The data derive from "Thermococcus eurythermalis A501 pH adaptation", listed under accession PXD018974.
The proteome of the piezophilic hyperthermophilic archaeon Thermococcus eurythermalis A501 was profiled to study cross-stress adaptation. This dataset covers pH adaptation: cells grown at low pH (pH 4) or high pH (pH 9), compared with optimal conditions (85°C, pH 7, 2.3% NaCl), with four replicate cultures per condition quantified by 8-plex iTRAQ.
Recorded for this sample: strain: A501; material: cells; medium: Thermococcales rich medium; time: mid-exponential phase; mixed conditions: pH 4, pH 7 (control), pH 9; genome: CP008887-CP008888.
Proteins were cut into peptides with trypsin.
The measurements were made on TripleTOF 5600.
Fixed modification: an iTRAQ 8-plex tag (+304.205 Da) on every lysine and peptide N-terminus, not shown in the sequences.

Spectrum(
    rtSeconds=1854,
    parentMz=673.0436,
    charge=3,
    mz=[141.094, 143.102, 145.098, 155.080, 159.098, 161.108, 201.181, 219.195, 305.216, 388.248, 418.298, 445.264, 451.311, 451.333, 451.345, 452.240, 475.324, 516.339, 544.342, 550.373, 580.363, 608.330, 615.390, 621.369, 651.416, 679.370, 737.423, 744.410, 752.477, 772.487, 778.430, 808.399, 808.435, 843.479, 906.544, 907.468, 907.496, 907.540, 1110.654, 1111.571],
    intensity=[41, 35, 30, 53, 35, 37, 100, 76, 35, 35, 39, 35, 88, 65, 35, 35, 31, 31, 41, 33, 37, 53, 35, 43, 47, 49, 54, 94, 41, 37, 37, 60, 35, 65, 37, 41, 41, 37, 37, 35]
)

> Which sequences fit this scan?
{"M(+15.99)GVAEVFGPGTSLK": "high, 99%"}

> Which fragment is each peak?
744.41 (b5-CH4SO), 451.31 (y1), 843.48 (b6-CH4SO), 608.33 (b3), 679.37 (b4), 651.42 (y3), 752.48 (y4), 544.34 (b3-CH4SO), 907.50 (b6), 580.36 (a3), 1110.65 (y8), 906.54 (y6), 907.54 (y6 isotope), 445.26 (y6-NH3(2+)), 452.24 (b1), 808.44 (b5), 1111.57 (b8)

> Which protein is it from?
Methylmalonyl-CoA mutase (TEU_10380, A0A097QW60), residues 111 to 124.

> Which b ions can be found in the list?
b1, b3, b4, b5, b6 and b8.